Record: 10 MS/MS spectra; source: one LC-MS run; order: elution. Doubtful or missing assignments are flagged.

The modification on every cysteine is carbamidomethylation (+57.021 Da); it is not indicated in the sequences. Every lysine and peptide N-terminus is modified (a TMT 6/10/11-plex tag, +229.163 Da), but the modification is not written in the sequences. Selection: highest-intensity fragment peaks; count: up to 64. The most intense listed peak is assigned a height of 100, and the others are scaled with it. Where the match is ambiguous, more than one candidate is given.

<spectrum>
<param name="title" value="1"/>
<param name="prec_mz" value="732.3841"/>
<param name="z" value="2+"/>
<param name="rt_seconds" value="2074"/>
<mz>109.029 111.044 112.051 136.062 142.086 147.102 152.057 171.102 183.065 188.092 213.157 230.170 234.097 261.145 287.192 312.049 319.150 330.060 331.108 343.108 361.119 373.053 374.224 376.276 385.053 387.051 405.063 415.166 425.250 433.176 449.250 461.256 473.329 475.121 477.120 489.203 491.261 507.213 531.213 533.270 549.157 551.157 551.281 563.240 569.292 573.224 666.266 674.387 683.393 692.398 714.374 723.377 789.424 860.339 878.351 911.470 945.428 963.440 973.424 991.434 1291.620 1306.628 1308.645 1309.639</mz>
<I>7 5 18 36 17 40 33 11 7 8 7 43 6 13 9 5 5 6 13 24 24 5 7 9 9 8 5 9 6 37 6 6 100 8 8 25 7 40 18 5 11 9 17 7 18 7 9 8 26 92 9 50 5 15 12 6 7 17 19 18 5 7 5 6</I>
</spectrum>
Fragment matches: whole tag at 230.170; b1 at 287.192; b2 at 374.224; y1 at 376.276; b3 at 461.256; y2 at 473.329; precursor-H3PO4++ at 683.393; precursor-H2O++ at 723.377; b6-H2O at 860.339; b6 at 878.351; a7 at 963.440; b7-H2O at 973.424; b7 at 991.434
Plausible peptides:
1. GSSY(+79.97)SSIPK | 0.99

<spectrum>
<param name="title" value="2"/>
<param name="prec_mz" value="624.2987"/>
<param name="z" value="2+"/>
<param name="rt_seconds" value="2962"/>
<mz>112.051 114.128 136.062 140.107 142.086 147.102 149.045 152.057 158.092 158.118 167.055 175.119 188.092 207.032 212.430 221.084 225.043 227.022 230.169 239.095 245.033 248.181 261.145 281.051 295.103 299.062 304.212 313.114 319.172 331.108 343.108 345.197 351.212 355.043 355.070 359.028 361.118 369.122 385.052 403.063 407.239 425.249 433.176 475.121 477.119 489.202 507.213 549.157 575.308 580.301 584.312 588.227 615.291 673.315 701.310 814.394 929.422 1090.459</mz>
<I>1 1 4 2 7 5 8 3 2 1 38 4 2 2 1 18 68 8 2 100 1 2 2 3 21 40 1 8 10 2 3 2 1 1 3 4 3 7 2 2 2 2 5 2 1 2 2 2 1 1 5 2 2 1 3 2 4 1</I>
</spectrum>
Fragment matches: y1-NH3 at 158.092; y1 at 175.119; whole tag at 230.169; y3 at 319.172; b1 at 345.197; precursor-H3PO4++ at 575.308; b2 at 588.227; precursor-H2O++ at 615.291; a3 at 673.315; b3 at 701.310; b4 at 814.394; b5 at 929.422
Plausible peptides:
1. DY(+79.97)LIDGSR | 0.90

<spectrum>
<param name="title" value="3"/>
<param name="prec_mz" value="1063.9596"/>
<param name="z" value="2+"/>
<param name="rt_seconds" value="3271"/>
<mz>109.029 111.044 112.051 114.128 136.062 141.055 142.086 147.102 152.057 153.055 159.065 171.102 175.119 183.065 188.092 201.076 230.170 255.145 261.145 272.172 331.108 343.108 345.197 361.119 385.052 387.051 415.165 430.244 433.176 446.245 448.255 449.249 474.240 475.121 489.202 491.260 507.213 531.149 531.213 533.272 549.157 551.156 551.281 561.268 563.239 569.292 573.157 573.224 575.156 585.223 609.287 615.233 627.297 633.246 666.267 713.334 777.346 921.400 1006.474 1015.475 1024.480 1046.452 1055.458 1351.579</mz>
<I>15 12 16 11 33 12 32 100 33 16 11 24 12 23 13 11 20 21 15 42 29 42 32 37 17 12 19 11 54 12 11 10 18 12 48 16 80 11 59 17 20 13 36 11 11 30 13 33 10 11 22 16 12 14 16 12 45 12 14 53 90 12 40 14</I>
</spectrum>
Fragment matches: y1 at 175.119; whole tag at 230.170; y2-NH3 at 255.145; y2 at 272.172; b1 at 345.197; a2 at 446.245; b2 at 474.240; a3 at 533.272; b3 at 561.268; b5 at 777.346; b7 at 921.400
Plausible peptides:
1. DESTDSGLSMSSY(+79.97)SVPR | 0.65
2. DESTDSGLS(+79.97)MSSYSVPR | 0.10
Same sequence; the site is what is uncertain.

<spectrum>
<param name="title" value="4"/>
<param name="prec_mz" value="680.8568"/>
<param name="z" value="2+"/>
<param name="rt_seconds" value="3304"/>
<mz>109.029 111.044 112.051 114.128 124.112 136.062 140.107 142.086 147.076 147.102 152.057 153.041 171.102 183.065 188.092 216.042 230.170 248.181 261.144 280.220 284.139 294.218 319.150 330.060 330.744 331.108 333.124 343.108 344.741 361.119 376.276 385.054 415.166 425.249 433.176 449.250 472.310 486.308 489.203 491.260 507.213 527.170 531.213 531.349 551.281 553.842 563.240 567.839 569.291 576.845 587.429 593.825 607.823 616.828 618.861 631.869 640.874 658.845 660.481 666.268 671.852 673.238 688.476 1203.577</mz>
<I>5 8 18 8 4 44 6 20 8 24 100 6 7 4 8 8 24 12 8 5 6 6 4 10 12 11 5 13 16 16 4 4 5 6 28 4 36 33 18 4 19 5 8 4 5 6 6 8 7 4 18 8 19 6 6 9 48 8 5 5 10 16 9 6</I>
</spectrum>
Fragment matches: whole tag at 230.170; b1 at 587.429; precursor-H3PO4++ at 631.869; a2 at 660.481; precursor-H2O++ at 671.852; y5 at 673.238; b2 at 688.476
Plausible peptides:
1. KTMGT(+79.97)ER | 0.90

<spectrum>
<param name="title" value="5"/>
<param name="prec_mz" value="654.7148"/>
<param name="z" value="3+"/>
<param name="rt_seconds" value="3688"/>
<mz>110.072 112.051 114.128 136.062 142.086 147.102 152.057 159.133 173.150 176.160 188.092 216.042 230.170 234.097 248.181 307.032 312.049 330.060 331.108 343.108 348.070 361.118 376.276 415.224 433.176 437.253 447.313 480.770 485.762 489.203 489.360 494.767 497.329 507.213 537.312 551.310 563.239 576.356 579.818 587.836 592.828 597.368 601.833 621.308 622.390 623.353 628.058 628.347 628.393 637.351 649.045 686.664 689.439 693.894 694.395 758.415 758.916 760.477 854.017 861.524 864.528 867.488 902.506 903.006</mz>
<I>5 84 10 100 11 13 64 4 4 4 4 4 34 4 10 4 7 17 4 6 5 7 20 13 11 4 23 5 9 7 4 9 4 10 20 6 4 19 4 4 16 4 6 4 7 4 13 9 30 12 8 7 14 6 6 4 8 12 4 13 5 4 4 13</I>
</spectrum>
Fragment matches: imm(Y(ph)) at 216.042; whole tag at 230.170; y1 at 376.276; y2 at 447.313; b4-H2O++ at 485.762; b4++ at 494.767; b5++ at 551.310; y3 at 576.356; b6-H2O++ at 592.828; b6++ at 601.833; b7-H2O++ at 628.347; b7++ at 637.351; precursor-NH3+++ at 649.045; y4 at 689.439; b8++ at 693.894; b8++ isotope at 694.395; b9++ at 758.415; b9++ isotope at 758.916; y5 at 760.477; y6 at 861.524
Plausible peptides:
1. Y(+79.97)KASITALEAK | 0.98

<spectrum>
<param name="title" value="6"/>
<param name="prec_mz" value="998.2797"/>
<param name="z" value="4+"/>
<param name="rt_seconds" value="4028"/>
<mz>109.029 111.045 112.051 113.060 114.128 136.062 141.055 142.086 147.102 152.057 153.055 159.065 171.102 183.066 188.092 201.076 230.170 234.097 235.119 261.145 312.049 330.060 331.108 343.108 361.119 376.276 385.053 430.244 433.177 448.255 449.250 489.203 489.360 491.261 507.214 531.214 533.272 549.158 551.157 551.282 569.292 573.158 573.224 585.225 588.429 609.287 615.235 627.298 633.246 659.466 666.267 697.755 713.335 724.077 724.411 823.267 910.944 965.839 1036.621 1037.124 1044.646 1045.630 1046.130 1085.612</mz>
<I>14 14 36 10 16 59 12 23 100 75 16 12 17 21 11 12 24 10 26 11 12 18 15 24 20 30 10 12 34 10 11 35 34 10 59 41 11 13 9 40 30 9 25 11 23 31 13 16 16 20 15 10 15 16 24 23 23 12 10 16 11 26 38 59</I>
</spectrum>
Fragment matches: whole tag at 230.170; y1 at 376.276; y2 at 489.360; y3 at 588.429; y4 at 659.466; b12+++ at 724.077; b12+++ isotope at 724.411; y13++ at 910.944; b5 at 1044.646; b12++ at 1085.612
Plausible peptides:
1. SEQLKPLKTY(+79.97)VDPHTY(+79.97)EDPNQAVLK | 0.80
2. SEQLKPLKT(+79.97)YVDPHTY(+79.97)EDPNQAVLK | 0.05
Same sequence; the site is what is uncertain.

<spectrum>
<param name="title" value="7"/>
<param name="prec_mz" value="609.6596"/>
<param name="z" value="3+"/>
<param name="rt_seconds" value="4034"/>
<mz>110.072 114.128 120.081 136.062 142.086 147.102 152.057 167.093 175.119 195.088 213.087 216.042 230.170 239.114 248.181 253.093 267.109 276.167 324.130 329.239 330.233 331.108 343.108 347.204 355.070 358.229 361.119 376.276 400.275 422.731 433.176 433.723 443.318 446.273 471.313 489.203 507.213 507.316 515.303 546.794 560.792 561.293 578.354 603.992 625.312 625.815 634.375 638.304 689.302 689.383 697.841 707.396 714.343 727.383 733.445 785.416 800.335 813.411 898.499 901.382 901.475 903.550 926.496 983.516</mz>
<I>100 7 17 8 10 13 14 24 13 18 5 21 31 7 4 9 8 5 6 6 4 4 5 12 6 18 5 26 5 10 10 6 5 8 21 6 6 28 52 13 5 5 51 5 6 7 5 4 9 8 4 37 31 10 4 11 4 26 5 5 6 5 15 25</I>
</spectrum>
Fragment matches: imm(H) at 110.072; int(GH-CO) at 167.093; int(GH) at 195.088; imm(Y(ph)) at 216.042; whole tag at 230.170; int(HE-CO) at 239.114; int(HE) at 267.109; int(GHE) at 324.130; a1 at 330.233; int(Y(+79.97)V) at 343.108; b1 at 358.229; y1 at 376.276; y5++ at 422.731; a2 at 443.318; b2 at 471.313; y2 at 507.316; b7++ at 560.792; b7++ isotope at 561.293; y3 at 578.354; b8++ at 625.312; b8++ isotope at 625.815; y4-H2O at 689.383; y4 at 707.396; b3 at 714.343; a4 at 785.416; b4 at 813.411; a5 at 898.499; y6 at 901.475; b5 at 926.496; b6 at 983.516
Plausible peptides:
1. QLY(+79.97)VLGHEAMK | 0.99

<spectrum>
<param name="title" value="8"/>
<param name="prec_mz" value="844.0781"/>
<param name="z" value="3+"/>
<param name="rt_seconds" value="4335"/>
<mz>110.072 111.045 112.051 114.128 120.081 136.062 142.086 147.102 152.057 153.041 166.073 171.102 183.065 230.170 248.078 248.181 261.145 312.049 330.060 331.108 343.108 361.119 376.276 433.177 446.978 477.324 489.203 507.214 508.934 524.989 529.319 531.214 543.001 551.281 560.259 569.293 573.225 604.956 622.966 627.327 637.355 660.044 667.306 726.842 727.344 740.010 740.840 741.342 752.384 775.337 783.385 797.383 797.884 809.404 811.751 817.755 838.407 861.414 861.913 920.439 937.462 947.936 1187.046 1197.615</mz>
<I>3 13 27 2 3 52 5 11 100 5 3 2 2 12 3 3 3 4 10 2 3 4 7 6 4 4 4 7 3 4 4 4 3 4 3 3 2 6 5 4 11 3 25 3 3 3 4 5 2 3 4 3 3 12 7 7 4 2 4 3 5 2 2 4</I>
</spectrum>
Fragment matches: imm(F) at 120.081; whole tag at 230.170; y1 at 376.276; y2 at 477.324; b6++ at 560.259; y3 at 637.355; b8++ at 667.306; b9++ at 740.840; b9++ isotope at 741.342; y4 at 752.384; b3-NH3 at 775.337; b10++ at 797.383; b10++ isotope at 797.884; y5 at 809.404; precursor-NH3+++ at 838.407; b11++ at 861.414; b11++ isotope at 861.913; y6-NH3 at 920.439; y6 at 937.462; y8 at 1197.615
Plausible peptides:
1. YY(+79.97)RPTEVDFLQGDCTK | 0.65
2. Y(+79.97)YRPTEVDFLQGDCTK | 0.30
Same sequence; the site is what is uncertain.

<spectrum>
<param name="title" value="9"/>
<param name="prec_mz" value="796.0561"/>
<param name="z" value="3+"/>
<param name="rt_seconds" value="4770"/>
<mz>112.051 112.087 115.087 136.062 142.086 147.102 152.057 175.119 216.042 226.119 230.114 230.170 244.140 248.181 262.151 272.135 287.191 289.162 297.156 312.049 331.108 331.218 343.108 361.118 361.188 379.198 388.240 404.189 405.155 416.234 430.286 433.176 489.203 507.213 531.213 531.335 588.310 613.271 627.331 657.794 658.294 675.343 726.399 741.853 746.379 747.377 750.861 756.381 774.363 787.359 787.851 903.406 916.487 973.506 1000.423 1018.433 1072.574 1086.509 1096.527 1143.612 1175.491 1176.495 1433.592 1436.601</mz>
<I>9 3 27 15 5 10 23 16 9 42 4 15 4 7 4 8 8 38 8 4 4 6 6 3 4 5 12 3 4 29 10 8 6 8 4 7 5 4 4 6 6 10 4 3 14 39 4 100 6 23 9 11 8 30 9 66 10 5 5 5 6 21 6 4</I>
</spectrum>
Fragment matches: imm(R-NH3) at 112.087; y1 at 175.119; imm(Y(ph)) at 216.042; int(ASA) at 230.114; whole tag at 230.170; y2-NH3 at 272.135; y2 at 289.162; int(PQA) at 297.156; b1 at 331.218; y3 at 404.189; b2 at 430.286; b3 at 531.335; y5 at 588.310; y13-H2O++ at 627.331; y6 at 675.343; y7 at 746.379; b4 at 774.363; b5 at 903.406; y9 at 916.487; y10 at 973.506; b6-H2O at 1000.423; b6 at 1018.433; y11 at 1072.574; y12 at 1143.612
Plausible peptides:
1. TVTY(+79.97)EDPQAVGGLASALDNR | 0.99

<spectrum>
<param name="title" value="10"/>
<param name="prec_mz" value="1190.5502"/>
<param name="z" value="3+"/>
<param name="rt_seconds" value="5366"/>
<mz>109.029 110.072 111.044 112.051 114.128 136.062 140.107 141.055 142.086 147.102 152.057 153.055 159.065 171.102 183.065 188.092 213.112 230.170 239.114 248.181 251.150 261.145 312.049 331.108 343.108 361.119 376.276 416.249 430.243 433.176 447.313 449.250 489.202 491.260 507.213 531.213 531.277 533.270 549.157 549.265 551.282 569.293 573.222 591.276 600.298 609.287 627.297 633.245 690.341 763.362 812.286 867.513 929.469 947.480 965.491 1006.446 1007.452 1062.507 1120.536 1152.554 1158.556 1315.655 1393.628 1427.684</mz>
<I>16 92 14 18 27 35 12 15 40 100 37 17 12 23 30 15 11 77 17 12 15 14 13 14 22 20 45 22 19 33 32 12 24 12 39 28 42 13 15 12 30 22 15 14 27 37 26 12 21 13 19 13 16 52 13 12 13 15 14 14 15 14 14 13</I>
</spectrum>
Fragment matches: imm(H) at 110.072; whole tag at 230.170; y1 at 376.276; b1 at 416.249; y2 at 447.313; b2 at 531.277; int(PVDGSL) at 569.293; b3-H3PO4 at 600.298; y3 at 690.341; b4-H3PO4 at 763.362; y6-H2O at 929.469; y6 at 947.480; b6-H3PO4 at 1006.446; b6-H3PO4 isotope at 1007.452; y7 at 1062.507; y10 at 1315.655; y24-H2O++ at 1427.684
Plausible peptides:
1. WDS(+79.97)YENLSADGEVLHTQGPVDGSLY(+79.97)AK | 0.90

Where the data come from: Sample from Homo sapiens. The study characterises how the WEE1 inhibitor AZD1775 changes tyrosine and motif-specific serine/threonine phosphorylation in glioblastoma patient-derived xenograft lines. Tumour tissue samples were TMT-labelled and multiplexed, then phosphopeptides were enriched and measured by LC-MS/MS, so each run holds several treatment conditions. Proteins were proteolysed with trypsin. Fragment ions were generated by HCD.